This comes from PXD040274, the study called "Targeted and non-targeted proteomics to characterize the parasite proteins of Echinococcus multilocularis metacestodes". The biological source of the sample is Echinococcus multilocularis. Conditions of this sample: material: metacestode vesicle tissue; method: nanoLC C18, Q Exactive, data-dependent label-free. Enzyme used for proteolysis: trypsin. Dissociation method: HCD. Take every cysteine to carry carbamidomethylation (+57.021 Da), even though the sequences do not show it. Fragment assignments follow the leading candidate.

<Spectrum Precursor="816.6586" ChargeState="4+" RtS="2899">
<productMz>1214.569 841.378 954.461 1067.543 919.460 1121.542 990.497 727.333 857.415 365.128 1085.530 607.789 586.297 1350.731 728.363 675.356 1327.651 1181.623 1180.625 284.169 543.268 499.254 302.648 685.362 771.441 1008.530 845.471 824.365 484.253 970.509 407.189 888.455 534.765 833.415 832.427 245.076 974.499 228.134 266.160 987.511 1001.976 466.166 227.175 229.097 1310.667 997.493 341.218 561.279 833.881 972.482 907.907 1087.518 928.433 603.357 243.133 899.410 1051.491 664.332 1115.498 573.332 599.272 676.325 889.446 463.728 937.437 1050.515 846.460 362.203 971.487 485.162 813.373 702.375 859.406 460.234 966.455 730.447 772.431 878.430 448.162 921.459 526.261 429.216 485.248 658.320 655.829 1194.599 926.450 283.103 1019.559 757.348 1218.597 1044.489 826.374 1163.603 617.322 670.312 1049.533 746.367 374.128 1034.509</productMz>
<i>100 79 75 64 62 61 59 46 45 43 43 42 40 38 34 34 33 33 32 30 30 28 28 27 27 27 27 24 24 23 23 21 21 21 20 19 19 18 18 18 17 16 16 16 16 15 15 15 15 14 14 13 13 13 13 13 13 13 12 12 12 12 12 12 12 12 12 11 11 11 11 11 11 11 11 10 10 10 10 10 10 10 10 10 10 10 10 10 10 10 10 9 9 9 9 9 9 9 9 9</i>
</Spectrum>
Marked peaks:
284.169  y2+
484.253  y4+
599.272  y5+
670.312  y6+
727.333  y7+
841.378  y8+
954.461  y9+
1067.543  y10+
1180.625  y11+
1350.731  y13+
365.128  b3+
813.373  b7+
407.189  b7++
926.450  b8+
463.728  b8++
997.493  b9+
499.254  b9++
534.765  b10++
1181.623  b11+
1310.667  b12+
655.829  b12++
907.907  b17++
266.160  y2-H2O+
824.365  y8-NH3+
937.437  y9-NH3+
1049.533  y10-H2O+
448.162  b4-H2O+
1050.515  b10-H2O+
1163.603  b11-H2O+
833.881  b16-NH3++
899.410  b17-NH3++
341.218  int LLN
374.128  int GNSD
603.357  int PLHLAA
Call: CGFTPLHLAALEGNSDMVGLLLLNGADAEHK
Match confidence: 99%
Precursor error: -1.9 ppm; Bond coverage: 18 of 30; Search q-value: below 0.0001; Protein's organism: Echinococcus multilocularis
Likely interfering peptide: RPMTLEELDEIMASFVSHSQK (3+, m/z 816.73): y3+ 362.203, y5+ 586.297, y6+ 685.362, y7+ 832.427, b7+ 857.415, y8+ 919.460, y9+ 990.497, b9+ 1085.530, y10+ 1121.542, b10+ 1214.569, b11+ 1327.651